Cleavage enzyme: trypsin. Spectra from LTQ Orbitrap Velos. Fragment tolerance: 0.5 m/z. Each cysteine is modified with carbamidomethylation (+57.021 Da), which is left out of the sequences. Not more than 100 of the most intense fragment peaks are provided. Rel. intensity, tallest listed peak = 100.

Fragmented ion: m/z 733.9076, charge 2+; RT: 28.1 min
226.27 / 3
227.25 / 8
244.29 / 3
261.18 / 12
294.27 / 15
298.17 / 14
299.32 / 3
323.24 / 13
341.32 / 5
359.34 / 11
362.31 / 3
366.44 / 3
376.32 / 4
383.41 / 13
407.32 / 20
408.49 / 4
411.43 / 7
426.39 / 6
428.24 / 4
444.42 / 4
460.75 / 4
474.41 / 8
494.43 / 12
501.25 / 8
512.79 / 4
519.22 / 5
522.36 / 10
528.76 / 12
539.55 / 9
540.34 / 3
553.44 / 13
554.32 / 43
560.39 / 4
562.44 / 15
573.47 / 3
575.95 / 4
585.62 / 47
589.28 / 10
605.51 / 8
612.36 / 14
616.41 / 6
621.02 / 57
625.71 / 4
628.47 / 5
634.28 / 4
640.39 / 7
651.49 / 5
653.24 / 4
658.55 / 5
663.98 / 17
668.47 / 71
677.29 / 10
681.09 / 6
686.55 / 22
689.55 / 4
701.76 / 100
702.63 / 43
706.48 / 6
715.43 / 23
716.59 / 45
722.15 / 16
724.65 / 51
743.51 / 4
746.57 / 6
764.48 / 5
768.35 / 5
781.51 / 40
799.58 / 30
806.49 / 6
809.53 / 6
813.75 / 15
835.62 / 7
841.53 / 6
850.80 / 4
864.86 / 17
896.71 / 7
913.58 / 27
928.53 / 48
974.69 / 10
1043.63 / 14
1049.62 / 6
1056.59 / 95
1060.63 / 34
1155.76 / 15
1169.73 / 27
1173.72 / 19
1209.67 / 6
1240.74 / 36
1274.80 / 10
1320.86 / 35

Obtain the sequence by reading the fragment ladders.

Precursor neutral mass is 1465.801 Da (m/z 733.9076, charge state 2+).

y series (read from the C-terminus; start 19.018, water plus a proton):
y2 294.27: +275.25 = a gap consistent with C(+57.02) + D, or F + K/Q, or K/Q + M(+15.99)
y3 407.32: +113.05 = L/I
y4 554.32: +147.00 = F
y5 668.47: +114.15 = N
y6 781.51: +113.04 = L/I
y7 928.53: +147.02 = maybe F, or M(+15.99)
y8 1056.59: +128.06 = K/Q
y9 1169.73: +113.14 = L/I
y10 1240.74: +71.01 = A
MH+ exceeds the last y ion by 226.07, corresponding to a gap consistent with E + P, or L/I + L/I

b fragments, read from the N-terminus, starting with one proton (1.007):
b2 227.25: +226.24 = a gap consistent with E + P, or L/I + L/I
b3 298.17: +70.92 = A
b4 411.43: +113.26 = L/I
b5 539.55: +128.12 = K/Q
b6 686.55: +147.00 = maybe F, or M(+15.99)
b7 799.58: +113.03 = L/I
b8 913.58: +114.00 = N
b9 1060.63: +147.05 = F
b10 1173.72: +113.09 = L/I
b11 1320.86: +147.14 = maybe F, or M(+15.99)
Mass difference, last b ion to MH+ minus H2O: 127.94 = K/Q

That gives [gap 226.24]AL(K/Q)[gap 147.00]LNFL[gap 147.14](K/Q); these steps do not settle the rest. L = Leu or Ile.

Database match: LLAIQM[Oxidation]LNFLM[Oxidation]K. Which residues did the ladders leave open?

LL weighs 226.168, for the gap of 226.24.
M[Oxidation] weighs 147.035, for the gap of 147.00.
M[Oxidation] weighs 147.035, for the gap of 147.14.
Its calculated mass is 1465.804 Da, and the precursor gives 1465.801.

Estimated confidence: secure, 99%
Interpreted peaks: [(227.25, "b2"), (294.27, "y2"), (298.17, "b3"), (383.41, "a4"), (407.32, "y3"), (408.49, "y3 13C"), (411.43, "b4"), (522.36, "b5-NH3"), (528.76, "y8++"), (539.55, "b5"), (554.32, "y4"), (585.62, "y9++"), (621.02, "y10++"), (651.49, "y5-NH3"), (658.55, "a6"), (668.47, "y5"), (686.55, "b6"), (724.65, "parent-H2O++"), (764.48, "y6-NH3"), (781.51, "y6"), (799.58, "b7"), (913.58, "b8"), (928.53, "y7"), (1043.63, "b9-NH3"), (1056.59, "y8"), (1060.63, "b9"), (1155.76, "b10-H2O"), (1169.73, "y9"), (1173.72, "b10"), (1240.74, "y10"), (1320.86, "b11")]